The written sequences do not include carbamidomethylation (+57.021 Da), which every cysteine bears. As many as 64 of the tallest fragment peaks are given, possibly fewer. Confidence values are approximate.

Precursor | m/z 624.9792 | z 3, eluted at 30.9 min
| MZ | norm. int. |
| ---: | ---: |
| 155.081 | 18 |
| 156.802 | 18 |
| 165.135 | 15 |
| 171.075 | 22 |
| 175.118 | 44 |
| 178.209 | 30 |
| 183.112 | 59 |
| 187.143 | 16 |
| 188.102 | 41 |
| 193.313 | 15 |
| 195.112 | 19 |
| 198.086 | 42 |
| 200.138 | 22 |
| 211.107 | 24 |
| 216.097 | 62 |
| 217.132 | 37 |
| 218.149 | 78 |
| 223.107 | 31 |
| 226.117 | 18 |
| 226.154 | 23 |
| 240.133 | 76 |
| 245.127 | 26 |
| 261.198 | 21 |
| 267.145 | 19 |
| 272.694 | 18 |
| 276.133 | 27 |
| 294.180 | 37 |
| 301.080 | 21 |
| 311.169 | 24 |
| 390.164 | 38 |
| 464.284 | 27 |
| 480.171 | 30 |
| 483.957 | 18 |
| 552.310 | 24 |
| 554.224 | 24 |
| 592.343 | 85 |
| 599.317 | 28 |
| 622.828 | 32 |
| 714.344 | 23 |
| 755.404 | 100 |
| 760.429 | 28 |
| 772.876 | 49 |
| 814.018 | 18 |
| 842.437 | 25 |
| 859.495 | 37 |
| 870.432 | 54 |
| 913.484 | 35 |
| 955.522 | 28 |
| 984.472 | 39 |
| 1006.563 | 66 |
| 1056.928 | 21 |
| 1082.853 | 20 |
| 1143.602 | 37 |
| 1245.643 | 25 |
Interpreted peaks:
m/z 294.180: y2+ +FK
m/z 599.317: y5+ +SAF
m/z 714.344: y6+ +D
m/z 842.437: y7+ +K
m/z 955.522: y8+ +I
m/z 1143.602: y10+ +ST
m/z 622.828: y11++ +T
m/z 772.876: y14++ +GNE
m/z 216.097: b2+ +NT
m/z 198.086: b2-H2O+
m/z 311.169: b3-H2O+
m/z 188.102: a2+
Peptide call: NTIGNETSTIKDSAFFK 99%
Modifications: none
Molecular formula: C82H129N21O29
Monoisotopic mass: 1871.9265 Da
Bond coverage: 9 of 16
Source protein: Phosphoribosylformylglycinamidine synthase (purL, A5FAQ1)
Position in protein: 790-806
Protein's organism: Flavobacterium johnsoniae
Neutral mass: 1871.916 Da
Residues whose order the peaks leave open: N1-T2, G4-E6, S8-T9, S13-F15, F16-K17

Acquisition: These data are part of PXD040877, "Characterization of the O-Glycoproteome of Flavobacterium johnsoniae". The analysed material came from Flavobacterium johnsoniae UW101. Protease used: trypsin. Data were collected on Orbitrap Fusion Lumos.